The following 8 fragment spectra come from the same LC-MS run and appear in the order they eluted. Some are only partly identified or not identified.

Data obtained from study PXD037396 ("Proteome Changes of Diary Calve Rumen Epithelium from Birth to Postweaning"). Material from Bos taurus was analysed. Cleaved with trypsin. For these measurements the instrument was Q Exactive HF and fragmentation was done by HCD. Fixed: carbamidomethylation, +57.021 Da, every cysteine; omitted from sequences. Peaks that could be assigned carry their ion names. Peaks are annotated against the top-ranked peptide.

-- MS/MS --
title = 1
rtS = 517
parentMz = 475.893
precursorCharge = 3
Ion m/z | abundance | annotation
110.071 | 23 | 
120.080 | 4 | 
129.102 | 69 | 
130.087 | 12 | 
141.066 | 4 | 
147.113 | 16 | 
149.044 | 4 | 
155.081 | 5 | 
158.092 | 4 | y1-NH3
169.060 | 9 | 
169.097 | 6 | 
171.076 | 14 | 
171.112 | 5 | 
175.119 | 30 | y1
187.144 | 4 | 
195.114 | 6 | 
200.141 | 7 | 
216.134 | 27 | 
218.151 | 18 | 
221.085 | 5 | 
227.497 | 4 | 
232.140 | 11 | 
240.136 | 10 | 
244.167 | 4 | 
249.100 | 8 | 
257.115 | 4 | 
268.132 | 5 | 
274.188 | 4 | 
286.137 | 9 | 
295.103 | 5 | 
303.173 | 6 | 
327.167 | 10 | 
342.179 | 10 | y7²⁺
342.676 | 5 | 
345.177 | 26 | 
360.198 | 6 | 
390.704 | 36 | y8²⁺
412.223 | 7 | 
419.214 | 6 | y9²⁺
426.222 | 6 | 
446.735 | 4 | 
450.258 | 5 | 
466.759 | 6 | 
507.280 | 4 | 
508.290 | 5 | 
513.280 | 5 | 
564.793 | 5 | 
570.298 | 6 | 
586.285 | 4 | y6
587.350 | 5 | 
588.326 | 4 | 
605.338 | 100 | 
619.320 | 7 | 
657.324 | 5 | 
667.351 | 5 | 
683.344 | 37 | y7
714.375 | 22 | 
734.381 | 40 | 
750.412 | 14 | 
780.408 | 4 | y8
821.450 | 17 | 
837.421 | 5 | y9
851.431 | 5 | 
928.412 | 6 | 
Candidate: SGSMGPAGPPGPAGER picked at isotope +1
Est. probability: 80%
Not ruled out: -

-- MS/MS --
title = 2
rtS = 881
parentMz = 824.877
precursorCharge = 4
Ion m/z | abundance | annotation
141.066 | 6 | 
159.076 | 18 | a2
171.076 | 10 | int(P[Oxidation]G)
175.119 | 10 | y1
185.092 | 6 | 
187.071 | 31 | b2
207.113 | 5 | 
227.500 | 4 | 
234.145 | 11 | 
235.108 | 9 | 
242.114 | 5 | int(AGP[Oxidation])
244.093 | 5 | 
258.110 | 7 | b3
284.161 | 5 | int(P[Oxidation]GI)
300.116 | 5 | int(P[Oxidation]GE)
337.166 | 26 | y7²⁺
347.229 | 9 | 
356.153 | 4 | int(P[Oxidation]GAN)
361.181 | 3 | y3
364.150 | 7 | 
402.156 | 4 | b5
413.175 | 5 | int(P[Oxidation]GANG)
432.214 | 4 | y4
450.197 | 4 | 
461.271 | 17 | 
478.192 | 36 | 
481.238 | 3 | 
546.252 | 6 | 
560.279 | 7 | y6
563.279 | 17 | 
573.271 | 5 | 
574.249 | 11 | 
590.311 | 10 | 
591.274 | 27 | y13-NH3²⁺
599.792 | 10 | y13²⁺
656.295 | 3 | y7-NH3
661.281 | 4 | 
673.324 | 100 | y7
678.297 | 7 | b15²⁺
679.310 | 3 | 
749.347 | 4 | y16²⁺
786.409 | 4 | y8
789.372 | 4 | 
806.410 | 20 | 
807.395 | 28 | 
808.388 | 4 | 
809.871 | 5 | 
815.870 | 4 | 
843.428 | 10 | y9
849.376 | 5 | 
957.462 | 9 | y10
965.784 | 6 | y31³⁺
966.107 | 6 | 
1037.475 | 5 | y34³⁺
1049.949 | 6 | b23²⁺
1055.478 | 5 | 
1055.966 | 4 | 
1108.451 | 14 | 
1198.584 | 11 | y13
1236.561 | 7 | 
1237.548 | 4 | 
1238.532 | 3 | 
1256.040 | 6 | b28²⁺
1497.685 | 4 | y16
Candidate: GEAGSP[Oxidation]GIAGP[Oxidation]KGEDGKDGSP[Oxidation]GEP[Oxidation]GANGLP[Oxidation]GAAGER
Est. probability: 35%
Not ruled out: -

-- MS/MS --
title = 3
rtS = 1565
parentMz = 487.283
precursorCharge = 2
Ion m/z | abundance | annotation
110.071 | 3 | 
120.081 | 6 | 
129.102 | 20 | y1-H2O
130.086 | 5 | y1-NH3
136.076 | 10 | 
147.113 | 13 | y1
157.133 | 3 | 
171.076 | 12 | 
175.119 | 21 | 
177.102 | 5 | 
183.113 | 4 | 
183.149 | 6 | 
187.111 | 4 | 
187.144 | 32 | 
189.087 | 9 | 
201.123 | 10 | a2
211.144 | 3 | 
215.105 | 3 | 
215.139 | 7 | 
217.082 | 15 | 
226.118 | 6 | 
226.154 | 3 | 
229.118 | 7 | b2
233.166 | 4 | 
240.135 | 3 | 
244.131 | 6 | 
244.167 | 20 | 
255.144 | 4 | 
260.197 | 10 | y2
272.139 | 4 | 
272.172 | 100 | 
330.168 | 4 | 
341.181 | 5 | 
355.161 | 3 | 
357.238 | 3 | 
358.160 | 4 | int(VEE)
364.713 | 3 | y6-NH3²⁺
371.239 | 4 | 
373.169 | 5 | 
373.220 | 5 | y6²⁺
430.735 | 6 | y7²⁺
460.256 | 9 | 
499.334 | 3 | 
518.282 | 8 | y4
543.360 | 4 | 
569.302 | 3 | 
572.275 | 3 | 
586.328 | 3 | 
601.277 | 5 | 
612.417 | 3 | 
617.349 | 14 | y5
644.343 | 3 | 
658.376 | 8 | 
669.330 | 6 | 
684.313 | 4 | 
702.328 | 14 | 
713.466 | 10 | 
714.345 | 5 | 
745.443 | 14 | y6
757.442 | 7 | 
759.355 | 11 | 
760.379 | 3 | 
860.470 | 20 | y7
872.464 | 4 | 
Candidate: IDKVEELK
Est. probability: 99%
Not ruled out: -

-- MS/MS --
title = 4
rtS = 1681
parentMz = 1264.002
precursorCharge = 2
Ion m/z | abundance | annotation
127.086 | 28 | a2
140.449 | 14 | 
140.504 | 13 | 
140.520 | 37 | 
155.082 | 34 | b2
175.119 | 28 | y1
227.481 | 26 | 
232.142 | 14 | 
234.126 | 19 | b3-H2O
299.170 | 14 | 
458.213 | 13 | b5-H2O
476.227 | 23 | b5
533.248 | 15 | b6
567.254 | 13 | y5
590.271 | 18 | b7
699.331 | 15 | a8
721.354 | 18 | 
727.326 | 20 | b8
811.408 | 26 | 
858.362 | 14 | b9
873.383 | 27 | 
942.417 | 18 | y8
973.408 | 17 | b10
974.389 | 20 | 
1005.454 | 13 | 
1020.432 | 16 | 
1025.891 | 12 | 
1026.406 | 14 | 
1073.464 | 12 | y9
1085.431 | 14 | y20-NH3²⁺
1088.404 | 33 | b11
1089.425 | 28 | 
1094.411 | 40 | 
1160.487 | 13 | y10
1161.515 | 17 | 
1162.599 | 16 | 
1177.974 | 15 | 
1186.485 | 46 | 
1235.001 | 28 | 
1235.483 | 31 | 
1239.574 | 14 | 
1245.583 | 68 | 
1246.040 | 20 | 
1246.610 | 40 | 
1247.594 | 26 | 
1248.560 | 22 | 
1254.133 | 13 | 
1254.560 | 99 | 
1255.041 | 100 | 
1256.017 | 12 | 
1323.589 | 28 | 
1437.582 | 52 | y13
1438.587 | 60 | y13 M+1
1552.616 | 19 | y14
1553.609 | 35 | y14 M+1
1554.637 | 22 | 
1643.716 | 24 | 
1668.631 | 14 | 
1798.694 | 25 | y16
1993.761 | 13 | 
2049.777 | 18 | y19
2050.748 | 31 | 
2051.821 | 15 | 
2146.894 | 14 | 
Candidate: GPPSHGGHMDDGGYSMNFNMSSSR picked at isotope +2
Est. probability: 95%
Not ruled out: -

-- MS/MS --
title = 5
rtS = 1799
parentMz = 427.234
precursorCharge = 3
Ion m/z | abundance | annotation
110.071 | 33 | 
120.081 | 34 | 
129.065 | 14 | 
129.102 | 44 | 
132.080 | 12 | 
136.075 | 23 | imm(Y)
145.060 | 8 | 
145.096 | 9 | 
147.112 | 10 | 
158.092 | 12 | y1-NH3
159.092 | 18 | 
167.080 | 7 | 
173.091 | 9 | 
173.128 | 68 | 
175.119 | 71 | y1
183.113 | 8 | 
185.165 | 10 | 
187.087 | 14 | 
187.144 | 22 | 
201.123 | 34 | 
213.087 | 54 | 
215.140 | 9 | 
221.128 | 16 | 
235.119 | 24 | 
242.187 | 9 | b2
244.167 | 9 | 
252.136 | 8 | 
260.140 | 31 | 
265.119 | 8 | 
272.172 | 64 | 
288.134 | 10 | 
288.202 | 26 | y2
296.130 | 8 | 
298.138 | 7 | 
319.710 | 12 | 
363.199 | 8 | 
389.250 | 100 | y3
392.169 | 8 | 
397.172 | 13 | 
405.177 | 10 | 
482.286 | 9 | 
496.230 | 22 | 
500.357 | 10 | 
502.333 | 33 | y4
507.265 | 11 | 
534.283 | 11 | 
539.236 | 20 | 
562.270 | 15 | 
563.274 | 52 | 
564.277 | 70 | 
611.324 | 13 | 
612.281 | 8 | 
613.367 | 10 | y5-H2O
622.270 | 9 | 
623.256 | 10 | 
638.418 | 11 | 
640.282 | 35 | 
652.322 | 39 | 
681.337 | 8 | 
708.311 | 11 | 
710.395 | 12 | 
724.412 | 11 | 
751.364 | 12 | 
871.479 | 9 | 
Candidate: LKYEN[Deamidated]ELTLR
Est. probability: 95%
Not ruled out: -

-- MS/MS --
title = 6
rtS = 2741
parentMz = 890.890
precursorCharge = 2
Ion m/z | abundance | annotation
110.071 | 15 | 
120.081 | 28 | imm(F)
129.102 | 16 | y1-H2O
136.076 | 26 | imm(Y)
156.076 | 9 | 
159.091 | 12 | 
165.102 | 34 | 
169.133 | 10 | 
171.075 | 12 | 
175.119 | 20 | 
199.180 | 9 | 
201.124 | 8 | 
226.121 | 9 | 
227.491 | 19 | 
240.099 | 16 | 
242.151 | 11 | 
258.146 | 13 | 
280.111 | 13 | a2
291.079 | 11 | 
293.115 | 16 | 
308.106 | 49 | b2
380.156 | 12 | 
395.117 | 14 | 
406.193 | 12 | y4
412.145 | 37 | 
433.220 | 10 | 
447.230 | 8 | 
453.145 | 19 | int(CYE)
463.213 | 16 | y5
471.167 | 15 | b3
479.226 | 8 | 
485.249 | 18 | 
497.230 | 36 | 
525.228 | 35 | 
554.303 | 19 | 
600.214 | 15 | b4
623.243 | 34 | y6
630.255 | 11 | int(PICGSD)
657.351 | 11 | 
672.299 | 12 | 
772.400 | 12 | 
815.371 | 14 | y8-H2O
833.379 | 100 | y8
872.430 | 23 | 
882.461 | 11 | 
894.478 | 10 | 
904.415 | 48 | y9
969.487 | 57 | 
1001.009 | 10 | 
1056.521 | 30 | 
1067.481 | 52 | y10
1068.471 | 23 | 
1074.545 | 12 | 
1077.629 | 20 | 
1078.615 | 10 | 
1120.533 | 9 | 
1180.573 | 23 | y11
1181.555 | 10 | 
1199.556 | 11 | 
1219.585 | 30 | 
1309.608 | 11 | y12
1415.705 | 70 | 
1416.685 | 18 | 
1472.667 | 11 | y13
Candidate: FCYEIYAPICGSDGK picked at isotope +1
Est. probability: 99%
Not ruled out: -

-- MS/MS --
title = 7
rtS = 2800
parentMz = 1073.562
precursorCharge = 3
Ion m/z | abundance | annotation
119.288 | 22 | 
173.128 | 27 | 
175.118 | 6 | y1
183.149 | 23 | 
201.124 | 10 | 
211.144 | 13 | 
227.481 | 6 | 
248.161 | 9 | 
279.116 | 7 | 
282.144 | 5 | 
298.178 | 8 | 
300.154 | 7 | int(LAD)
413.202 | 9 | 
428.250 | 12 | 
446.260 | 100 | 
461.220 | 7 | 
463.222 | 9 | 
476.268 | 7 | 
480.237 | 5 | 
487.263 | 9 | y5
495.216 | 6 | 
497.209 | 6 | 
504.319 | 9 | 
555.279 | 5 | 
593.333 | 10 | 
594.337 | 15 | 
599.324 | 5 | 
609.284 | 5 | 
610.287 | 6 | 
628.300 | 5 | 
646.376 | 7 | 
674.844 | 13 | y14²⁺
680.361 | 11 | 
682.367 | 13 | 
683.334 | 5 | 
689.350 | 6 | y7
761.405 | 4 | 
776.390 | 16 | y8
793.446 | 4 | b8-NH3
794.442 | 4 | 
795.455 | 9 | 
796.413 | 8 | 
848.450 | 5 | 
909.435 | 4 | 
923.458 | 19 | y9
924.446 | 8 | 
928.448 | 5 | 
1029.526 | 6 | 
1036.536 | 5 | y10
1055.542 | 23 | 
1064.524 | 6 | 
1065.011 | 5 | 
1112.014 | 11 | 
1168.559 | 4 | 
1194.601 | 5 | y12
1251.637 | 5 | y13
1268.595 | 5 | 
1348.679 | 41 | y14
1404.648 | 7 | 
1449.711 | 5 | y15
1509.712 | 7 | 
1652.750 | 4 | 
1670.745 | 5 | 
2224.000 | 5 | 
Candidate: RVVLADGVQLPPGDYSTTPGGTLFSTTPGGTR picked at isotope +1
Est. probability: 90%
Not ruled out: -

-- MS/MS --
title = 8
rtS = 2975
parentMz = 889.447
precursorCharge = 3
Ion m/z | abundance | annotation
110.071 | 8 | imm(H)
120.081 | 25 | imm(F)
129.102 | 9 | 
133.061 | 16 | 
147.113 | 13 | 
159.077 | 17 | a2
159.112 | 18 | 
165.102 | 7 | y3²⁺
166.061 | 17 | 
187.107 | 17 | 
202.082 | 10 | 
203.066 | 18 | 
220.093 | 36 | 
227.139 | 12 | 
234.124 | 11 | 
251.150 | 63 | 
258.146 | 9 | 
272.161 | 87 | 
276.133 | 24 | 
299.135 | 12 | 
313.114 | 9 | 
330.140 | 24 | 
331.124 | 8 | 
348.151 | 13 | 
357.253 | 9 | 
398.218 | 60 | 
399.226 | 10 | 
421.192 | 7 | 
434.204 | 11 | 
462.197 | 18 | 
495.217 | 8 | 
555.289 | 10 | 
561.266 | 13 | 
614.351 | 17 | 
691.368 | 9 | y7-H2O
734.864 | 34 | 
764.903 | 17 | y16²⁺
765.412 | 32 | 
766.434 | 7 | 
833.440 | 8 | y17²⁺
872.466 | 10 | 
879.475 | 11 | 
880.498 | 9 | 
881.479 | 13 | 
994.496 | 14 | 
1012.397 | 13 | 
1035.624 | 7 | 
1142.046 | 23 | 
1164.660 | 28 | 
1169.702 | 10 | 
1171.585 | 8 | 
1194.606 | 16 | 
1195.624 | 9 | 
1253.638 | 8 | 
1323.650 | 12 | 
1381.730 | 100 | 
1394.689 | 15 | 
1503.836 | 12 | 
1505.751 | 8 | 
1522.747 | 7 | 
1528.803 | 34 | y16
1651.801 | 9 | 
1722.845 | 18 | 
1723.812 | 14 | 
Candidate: GERGFPGLEGHPGLPGFPGPEGPPGPR picked at isotope +1
Est. probability: 45%
Not ruled out: LRVFVYRNSLCIENSCIAAHDK picked at isotope +1, probability 15%
Different peptides fit this precursor.